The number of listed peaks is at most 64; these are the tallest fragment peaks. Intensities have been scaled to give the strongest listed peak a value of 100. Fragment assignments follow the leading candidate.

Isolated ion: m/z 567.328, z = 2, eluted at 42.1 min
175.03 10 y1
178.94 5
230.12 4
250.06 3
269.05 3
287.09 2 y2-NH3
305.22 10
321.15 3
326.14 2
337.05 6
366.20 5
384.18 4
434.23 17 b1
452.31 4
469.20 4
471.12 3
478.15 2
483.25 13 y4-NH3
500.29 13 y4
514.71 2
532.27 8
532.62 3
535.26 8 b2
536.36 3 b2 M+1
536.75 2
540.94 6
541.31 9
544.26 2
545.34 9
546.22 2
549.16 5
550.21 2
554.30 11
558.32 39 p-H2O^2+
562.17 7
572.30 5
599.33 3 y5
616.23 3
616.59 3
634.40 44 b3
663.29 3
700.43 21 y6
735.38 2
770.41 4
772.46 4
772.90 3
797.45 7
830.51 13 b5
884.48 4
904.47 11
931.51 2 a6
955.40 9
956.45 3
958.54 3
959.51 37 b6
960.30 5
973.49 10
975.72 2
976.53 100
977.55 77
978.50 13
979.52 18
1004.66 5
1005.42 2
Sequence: [+304.2071]-ETVPVER
Certainty: 98%
Mods: a TMTpro tag on the N-terminus
Monoisotopic mass: 1132.6413 Da
Matched intensity: 35%
Backbone bonds with an ion: 5 of 6
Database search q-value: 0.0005
Protein: PRC-barrel domain-containing protein (KY5_6535, A0A291QJC0)
Location: 256-262
Protein's organism: Streptomyces formicae
Neutral mass: 1132.641 Da
Stretches of unproven order: P4-V5

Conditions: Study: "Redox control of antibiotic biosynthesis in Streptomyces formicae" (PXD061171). The sample was obtained from Streptomyces formicae. Recorded for this sample: material: whole-cell biomass; medium: SFM agar; time: 5 days growth. Protein cleavage by trypsin. Setup: Orbitrap Eclipse, CID. The fragment scans are low resolution (about ±0.5 m/z).